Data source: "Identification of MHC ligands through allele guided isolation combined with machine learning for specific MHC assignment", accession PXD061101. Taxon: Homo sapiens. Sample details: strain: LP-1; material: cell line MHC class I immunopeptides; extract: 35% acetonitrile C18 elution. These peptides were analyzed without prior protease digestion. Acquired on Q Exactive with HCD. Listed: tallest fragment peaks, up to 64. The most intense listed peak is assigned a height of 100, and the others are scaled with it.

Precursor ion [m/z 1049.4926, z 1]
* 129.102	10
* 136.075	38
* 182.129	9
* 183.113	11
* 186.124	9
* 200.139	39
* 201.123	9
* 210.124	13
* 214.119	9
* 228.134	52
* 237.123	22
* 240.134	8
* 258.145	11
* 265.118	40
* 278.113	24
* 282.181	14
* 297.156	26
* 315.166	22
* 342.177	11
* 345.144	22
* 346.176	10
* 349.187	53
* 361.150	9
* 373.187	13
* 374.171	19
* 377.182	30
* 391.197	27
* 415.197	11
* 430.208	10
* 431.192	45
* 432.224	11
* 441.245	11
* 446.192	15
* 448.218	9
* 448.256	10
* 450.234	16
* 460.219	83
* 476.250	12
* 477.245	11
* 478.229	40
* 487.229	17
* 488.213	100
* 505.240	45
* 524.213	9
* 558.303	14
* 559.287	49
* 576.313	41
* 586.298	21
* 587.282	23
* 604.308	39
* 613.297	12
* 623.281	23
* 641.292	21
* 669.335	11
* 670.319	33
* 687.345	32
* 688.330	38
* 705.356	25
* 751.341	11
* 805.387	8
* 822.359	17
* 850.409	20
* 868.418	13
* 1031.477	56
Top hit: QVYGGVTYY - 99%
Modifications: none; Molecular formula: C50H68N10O15; Monoisotopic mass: 1048.4866 Da; Cleavages seen: 7 of 8; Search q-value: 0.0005; Organism: Homo sapiens; Precursor neutral mass: 1048.485 Da; Order not fixed by the main ion series: Q1-V2
Fragment matches:
immonium Y	136.075
VT-18 internal	183.113
a2	200.139
VT internal	201.123
GGV internal	214.119
b2	228.134
TY-28 internal	237.123
GVT-18 internal	240.134
GVT internal	258.145
TY internal	265.118
YGG internal	278.113
GGVT internal	315.166
y2	345.144
VYGG internal	377.182
b3	391.197
b4-18	430.208
b4-17	431.192
y3	446.192
b4	448.218
a5	477.245
b5-18	487.229
b5-17	488.213
b5	505.240
a6	576.313
b6-18	586.298
b6-17	587.282
b6	604.308
y6-18	641.292
b7-18	687.345
b7-17	688.330
b7	705.356
y7	822.359
b8-18	850.409
b8	868.418
precursor-18	1031.477